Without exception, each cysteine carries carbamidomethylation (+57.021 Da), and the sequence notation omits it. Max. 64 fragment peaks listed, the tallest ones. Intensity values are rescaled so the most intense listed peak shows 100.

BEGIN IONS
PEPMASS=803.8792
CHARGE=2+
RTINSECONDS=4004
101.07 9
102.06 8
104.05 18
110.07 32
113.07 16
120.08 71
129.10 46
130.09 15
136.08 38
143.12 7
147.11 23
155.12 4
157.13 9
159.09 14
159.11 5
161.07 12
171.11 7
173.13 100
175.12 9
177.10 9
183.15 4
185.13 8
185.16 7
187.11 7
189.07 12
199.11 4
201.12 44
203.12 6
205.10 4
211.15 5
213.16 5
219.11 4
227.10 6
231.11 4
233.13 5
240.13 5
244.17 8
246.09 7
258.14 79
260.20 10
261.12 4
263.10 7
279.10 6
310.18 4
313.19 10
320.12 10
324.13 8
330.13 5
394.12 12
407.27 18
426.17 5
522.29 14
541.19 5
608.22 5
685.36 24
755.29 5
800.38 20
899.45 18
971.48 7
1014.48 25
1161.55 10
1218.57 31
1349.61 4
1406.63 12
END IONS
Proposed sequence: SLGMGFDVDYDFLK
Conf.: 99%
Alternatives: none
PTMs: none
Calculated mass: 1605.7385 Da
Mass error: +3.3 ppm
Share of listed intensity explained: 77%
Protein: Inter-alpha-trypsin inhibitor heavy chain H2 (ITIH2, P19823)
Protein positions: 450-463
Specificity: one end was not made by the enzyme
Order not fixed by the main ion series: S1-L2
Marked peaks: y1 at 147.11 | y2 at 260.20 | y3 at 407.27 | y4 at 522.29 | y5 at 685.36 | y6 at 800.38 | y7 at 899.45 | y8 at 1014.48 | y9 at 1161.55 | y10 at 1218.57 | y11 at 1349.61 | y12 at 1406.63 | b2 at 201.12 | b3 at 258.14 | y1-H2O at 129.10 | y1-NH3 at 130.09 | b3-H2O at 240.13 | a2 at 173.13 | internal LG-CO at 143.12 | internal GM-CO at 161.07 | internal LG at 171.11 | internal GF-CO at 177.10 | internal GM at 189.07 | internal GF at 205.10 | internal GMG at 246.09 | internal FD at 263.10 | internal DY at 279.10 | internal GFD at 320.12 | internal DVD at 330.13 | internal DYD at 394.12 | internal YDF at 426.17 | internal DYDF at 541.19 | imm. M at 104.05 | imm. F at 120.08 | imm. Y at 136.08

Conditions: Species in the dataset: Homo sapiens and Mycobacterium tuberculosis H37Rv. Conditions of this sample: material: exhaled breath condensate; extract: total protein, trypsin digest. Digested with trypsin. What were the spectra measured on? Q Exactive HF-X.